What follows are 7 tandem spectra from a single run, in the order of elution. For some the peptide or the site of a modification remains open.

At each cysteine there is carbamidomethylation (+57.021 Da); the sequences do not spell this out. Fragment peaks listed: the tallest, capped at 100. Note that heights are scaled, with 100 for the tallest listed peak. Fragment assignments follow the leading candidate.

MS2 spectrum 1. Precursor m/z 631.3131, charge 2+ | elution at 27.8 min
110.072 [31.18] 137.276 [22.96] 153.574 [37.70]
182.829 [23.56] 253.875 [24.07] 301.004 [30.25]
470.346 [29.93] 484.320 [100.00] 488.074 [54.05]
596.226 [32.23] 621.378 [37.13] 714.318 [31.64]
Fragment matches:
484.320 y4
621.378 y5 +H
110.072 Imm-H
Putative IDs:
* WMADHHPVLR	60%
Measured neutral mass: 1260.612 Da

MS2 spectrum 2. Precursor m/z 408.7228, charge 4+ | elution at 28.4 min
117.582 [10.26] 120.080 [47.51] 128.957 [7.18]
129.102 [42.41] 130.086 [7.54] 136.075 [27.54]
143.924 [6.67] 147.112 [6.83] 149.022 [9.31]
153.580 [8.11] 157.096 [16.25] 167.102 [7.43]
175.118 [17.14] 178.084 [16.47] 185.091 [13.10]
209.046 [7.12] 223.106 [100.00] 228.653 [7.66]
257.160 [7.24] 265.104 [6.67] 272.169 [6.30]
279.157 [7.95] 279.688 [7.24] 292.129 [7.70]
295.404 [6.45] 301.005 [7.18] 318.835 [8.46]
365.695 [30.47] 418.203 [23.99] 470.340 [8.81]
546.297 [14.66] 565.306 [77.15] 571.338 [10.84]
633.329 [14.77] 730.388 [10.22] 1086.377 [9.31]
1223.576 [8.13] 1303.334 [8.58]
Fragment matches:
175.118 y1 +R
418.203 y4 +GEG
546.297 y5 +K
633.329 y6 +S
730.388 y7 +P
365.695 y7^2+
120.080 Imm-F
Putative IDs:
* LKELFSPSPSKGEGR	90%
Molecular formula: C72H118N20O23; Backbone bonds with an ion: 5 of 14; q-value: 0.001; Measured neutral mass: 1630.862 Da

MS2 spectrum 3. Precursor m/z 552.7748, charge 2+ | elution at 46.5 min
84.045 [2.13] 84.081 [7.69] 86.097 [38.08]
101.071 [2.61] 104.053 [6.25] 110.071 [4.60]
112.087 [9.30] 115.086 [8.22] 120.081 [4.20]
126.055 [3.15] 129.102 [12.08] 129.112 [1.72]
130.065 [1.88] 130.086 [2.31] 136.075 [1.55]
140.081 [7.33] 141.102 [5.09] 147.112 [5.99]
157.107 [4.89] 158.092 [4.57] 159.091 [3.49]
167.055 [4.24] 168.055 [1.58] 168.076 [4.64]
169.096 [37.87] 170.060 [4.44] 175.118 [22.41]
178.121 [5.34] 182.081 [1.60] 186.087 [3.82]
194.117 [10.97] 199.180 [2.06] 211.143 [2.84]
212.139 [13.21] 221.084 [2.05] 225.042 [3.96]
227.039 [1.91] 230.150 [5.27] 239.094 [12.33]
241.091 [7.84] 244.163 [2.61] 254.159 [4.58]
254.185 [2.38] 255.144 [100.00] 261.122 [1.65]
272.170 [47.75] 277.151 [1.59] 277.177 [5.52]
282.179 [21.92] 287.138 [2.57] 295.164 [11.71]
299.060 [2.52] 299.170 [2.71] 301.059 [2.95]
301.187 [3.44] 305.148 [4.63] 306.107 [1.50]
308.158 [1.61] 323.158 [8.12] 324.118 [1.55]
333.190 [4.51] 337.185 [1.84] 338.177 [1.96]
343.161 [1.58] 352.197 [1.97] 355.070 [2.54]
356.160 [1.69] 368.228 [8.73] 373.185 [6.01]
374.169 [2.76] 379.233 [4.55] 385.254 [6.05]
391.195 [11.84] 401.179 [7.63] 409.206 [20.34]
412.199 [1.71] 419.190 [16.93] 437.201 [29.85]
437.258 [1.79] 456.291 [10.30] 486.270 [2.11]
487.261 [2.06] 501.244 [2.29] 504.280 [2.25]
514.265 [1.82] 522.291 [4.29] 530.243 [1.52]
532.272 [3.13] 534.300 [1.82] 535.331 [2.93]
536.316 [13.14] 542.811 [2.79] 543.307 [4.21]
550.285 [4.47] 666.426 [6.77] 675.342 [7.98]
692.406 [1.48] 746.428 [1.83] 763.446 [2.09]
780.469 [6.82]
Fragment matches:
147.112 y1 +K
333.190 y2 +W
675.342 y6
338.177 y6^2+
186.087 b2 +QG
299.170 b3 +I
129.102 y1-H2O
130.086 y1-NH3
168.076 b2-H2O
412.199 b4-H2O
101.071 a1
158.092 a2
84.045 Imm-Q-NH3
84.081 Imm-K-NH3
86.097 Imm-L/I
104.053 Imm-M
159.091 Imm-W
Putative IDs:
* QGIMPSSAWK	90%
Molecular formula: C49H77N13O14S; Backbone bonds with an ion: 5 of 9; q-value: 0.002; Measured neutral mass: 1103.535 Da

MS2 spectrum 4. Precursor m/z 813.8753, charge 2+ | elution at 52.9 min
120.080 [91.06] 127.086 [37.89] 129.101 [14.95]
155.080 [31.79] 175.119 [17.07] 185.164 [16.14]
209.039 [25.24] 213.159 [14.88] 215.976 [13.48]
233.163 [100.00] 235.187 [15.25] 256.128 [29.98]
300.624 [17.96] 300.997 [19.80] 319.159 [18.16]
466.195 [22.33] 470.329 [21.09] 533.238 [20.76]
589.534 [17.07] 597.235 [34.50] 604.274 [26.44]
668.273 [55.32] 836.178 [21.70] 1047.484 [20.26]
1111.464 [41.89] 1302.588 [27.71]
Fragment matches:
319.159 y3 +GDK
466.195 y4 +M[Oxidation]
597.235 y5 +M
668.273 y6 +A
1111.464 y10
129.101 y1-H2O
533.238 y5-CH4SO
604.274 y6-CH4SO
1302.588 y13-CH4SO
233.163 a2
127.086 GP-CO internal
155.080 GP internal
256.128 GPT internal
120.080 Imm-F
Putative IDs:
* FIGPTSENIAMM[Oxidation]GDK	85%
Molecular formula: C69H111N17O24S2; Backbone bonds with an ion: 5 of 14; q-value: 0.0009; Measured neutral mass: 1625.736 Da

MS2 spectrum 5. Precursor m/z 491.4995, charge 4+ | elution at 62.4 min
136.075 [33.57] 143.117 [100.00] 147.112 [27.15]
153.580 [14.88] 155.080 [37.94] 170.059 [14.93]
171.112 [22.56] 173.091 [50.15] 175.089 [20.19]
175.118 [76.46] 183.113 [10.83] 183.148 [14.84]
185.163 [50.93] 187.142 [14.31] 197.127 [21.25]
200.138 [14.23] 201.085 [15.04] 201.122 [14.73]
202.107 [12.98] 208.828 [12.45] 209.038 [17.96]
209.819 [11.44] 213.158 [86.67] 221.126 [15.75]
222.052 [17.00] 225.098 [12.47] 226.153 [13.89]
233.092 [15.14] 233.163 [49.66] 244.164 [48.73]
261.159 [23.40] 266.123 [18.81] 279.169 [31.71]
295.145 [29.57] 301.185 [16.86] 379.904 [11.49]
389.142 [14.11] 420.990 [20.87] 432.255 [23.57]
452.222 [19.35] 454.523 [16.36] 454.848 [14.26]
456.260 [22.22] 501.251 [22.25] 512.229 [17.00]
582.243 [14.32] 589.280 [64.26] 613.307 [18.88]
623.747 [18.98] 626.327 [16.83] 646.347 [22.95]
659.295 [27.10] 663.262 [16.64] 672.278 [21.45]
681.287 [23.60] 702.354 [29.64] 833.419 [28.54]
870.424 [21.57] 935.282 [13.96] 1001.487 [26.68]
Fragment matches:
175.118 y1 +R
452.222 y3 +NY
589.280 y4 +H
295.145 y4^2+
1001.487 y8
501.251 y8^2+
261.159 b2 +LF
233.163 a2
136.075 Imm-Y
Putative IDs:
* LFTDRDLTPAMLHNYR	90%
Molecular formula: C87H135N25O25S; Backbone bonds with an ion: 5 of 15; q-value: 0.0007; Measured neutral mass: 1961.969 Da
Probably co-isolated: HSGVMFVADVAVSR (3+), giving b2 225.098, y4 432.255, b5 512.229, y6 646.347, b6 659.295

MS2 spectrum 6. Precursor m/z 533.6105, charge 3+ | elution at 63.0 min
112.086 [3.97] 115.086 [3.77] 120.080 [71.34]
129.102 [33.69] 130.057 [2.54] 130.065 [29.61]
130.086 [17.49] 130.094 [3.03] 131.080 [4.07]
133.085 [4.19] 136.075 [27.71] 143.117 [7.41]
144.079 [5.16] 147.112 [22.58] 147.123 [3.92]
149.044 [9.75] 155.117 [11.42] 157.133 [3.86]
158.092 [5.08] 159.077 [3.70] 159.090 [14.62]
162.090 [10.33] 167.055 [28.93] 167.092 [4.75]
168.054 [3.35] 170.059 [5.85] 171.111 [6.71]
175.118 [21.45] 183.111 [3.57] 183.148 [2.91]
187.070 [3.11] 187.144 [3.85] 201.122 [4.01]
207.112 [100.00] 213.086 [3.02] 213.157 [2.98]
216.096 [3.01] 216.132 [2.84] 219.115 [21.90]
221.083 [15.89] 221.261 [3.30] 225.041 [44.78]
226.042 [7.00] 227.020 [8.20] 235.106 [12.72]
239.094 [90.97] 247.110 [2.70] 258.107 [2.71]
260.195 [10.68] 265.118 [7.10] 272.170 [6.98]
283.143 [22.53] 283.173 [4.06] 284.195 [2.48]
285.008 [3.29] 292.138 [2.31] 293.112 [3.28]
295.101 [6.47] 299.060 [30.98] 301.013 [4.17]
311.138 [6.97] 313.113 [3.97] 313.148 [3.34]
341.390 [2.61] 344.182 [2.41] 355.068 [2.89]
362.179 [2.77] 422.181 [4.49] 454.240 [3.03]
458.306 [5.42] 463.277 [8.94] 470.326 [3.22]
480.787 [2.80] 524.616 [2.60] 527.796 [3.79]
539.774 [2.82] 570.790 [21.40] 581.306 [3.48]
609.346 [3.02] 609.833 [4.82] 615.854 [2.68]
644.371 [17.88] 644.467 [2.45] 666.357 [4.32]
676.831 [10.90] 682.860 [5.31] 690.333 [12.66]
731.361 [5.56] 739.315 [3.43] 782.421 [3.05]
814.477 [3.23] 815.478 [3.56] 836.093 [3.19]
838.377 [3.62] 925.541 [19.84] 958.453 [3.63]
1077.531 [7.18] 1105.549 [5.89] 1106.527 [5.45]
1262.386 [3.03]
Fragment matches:
147.112 y1 +K
260.195 y2 +L
187.144 y3^2+ +I
470.326 y4 +P
925.541 y8
463.277 y8^2+
527.796 y9^2+ +E
682.860 y11^2+ +FY
235.106 b2 +SF
129.102 y1-H2O
130.086 y1-NH3
207.112 a2
666.357 PDRSPI internal
112.086 Imm-R-NH3
120.080 Imm-F
136.075 Imm-Y
Putative IDs:
* SFFYEPDRSPILK	99%
Molecular formula: C76H111N17O21; Backbone bonds with an ion: 7 of 12; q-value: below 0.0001; Measured neutral mass: 1597.810 Da
Probably co-isolated: VALVTGGNAGIGEAIVR (3+), giving b2 171.111, y1 175.118, b3 284.195, y4 458.306, y6 644.371, y8 814.477

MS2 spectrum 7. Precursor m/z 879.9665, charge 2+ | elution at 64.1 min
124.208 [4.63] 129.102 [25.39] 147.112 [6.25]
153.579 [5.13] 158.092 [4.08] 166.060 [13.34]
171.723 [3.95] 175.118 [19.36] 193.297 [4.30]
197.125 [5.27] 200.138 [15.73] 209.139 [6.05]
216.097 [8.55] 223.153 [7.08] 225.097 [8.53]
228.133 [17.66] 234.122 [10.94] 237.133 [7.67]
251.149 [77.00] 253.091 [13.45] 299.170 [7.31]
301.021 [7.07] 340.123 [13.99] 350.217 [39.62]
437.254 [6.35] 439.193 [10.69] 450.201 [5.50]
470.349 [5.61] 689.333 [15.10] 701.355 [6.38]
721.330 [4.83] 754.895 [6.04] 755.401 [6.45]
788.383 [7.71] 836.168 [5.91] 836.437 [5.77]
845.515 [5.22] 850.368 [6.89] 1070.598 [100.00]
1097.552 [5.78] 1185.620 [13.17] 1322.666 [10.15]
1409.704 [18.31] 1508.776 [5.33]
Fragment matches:
175.118 y1 +R
1070.598 y10
1185.620 y11 +D
1409.704 y13 +SH
1508.776 y14 +V
754.895 y14^2+
251.149 b2 +LH
350.217 b3 +V
689.333 b6 +SHD
158.092 y1-NH3
223.153 a2
209.139 HV-CO internal
225.097 SH internal
237.133 HV internal
253.091 HD internal
340.123 SHD internal
439.193 VSHD internal
755.401 y14^2+ 13C
Putative IDs:
* LHVSHDPEAAMVALIR	90%
Molecular formula: C77H127N23O22S; Backbone bonds with an ion: 5 of 15; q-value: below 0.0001; Measured neutral mass: 1757.918 Da

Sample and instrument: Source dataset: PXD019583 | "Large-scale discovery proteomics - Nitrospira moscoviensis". Taxonomy: Nitrospira moscoviensis. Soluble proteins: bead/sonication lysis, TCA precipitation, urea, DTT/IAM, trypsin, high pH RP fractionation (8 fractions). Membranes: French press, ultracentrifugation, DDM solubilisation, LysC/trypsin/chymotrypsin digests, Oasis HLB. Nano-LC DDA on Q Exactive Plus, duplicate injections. Recorded for this sample: run type: fraction series; strain: M-1; genome: NZ_CP011801.1; material: cells; medium: NOB mineral salts medium with nitrite; setting: membrane bioreactor, steady state; extract: soluble protein fraction, high pH reversed-phase fractionated; fraction: high pH fraction 6. The proteins had been digested by trypsin.